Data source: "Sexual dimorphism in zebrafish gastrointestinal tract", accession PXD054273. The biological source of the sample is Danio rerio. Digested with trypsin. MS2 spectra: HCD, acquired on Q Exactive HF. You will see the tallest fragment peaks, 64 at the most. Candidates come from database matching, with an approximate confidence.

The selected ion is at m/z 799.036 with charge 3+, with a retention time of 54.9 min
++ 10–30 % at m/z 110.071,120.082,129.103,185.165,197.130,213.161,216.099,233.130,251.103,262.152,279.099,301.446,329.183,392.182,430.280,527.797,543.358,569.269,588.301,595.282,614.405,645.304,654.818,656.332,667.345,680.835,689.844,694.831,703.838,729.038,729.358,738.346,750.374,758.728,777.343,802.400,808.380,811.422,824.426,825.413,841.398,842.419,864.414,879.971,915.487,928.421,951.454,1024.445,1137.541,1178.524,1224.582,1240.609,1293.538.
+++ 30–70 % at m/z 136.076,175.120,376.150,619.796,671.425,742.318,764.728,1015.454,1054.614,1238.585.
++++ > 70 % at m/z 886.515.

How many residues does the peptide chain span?
Peptide length = 20 residues.

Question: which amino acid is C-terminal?
Arginine, symbol R.

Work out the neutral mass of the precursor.
The m/z less the proton mass (1.00728), all multiplied by 3, is 2394.086 Da.

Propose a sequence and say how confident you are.
INTLNQGTPYDYSSVM[Oxidation]QYER (very strong)

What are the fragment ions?
175.120 y1; 595.282 y4; 742.318 y5; 841.398 y6; 928.421 y7; 1015.454 y8; 1178.524 y9; 1293.538 y10; 777.343 y12++; 329.183 b3; 951.454 y8-CH4SO; 667.345 b6-NH3; 824.426 b8-H2O; 825.413 b8-NH3; 376.150 internal PYD; 136.076 imm. Y

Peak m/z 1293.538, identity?
The m/z 1293.538 peak is y10, meaning the last 10 residues (DYSSVMQYER), charge 1+.

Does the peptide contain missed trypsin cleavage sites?
Zero missed sites.

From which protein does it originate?
Metalloendopeptidase (c6ast3, A0AB32TRG5), residues 195 to 214.